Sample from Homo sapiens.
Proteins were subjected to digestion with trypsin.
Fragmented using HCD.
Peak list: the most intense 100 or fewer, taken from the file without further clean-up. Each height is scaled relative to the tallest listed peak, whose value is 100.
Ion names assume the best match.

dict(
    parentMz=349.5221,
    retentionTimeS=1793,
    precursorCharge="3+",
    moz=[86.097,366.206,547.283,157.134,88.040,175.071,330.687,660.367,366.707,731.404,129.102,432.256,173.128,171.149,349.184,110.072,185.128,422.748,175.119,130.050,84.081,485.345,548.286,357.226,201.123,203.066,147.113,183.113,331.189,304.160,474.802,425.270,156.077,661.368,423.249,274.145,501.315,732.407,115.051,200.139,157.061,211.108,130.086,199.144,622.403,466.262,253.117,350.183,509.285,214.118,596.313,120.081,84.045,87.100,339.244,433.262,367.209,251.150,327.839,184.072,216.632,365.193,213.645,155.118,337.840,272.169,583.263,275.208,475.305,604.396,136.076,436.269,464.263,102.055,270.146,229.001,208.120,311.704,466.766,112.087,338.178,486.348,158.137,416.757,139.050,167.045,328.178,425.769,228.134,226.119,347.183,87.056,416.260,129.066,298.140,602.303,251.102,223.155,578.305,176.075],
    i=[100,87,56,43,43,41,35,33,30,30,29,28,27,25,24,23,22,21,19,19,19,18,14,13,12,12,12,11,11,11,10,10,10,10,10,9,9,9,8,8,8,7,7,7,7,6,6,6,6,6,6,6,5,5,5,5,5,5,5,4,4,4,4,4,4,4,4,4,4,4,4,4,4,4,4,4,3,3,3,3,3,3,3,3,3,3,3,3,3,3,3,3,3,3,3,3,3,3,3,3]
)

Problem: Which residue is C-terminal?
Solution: R = arginine.

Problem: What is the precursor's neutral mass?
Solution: It is 1045.544 Da, since (m/z − 1.00728) × 3 gives that value.

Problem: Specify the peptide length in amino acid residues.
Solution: Number of residues: 9.

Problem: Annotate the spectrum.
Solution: y1 +R (175.119), y2 +E (304.160), y3 +K (432.256), y3++ (216.632), y4 +D (547.283), y4++ (274.145), y5 +L (660.367), y5++ (330.687), y6 +A (731.404), y6++ (366.206), y7++ +L (422.748), y8++ +S (466.262), b2 +DS (203.066), y3-NH3++ (208.120), b3-H2O (298.140), a1 (88.040), a2 (175.071), int. LA-CO (157.134), int. SL-CO (173.128), int. SL-H2O (183.113), int. LA (185.128), int. SL (201.123), immonium E-H2O (84.045), immonium K-NH3 (84.081), immonium L/I (86.097), immonium E (102.055), immonium R-NH3 (112.087), immonium L/I isotope (87.100), int. LA-CO isotope (158.137), a2 isotope (176.075), y5++ isotope (331.189), y6++ isotope (366.707), y6++ 2nd isotope (367.209), y7++ isotope (423.249), y3 isotope (433.262), y8++ isotope (466.766), y4 isotope (548.286), y5 isotope (661.368), y6 isotope (732.407)

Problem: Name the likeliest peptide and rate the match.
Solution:
1. DSLALDKER (confidence 99%)

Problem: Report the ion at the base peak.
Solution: The m/z 86.097 peak is immonium L/I, meaning the immonium ion of leucine or isoleucine.

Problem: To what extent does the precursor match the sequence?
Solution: The calculated m/z equals 349.5207; accordingly, the error equals +3.9 ppm.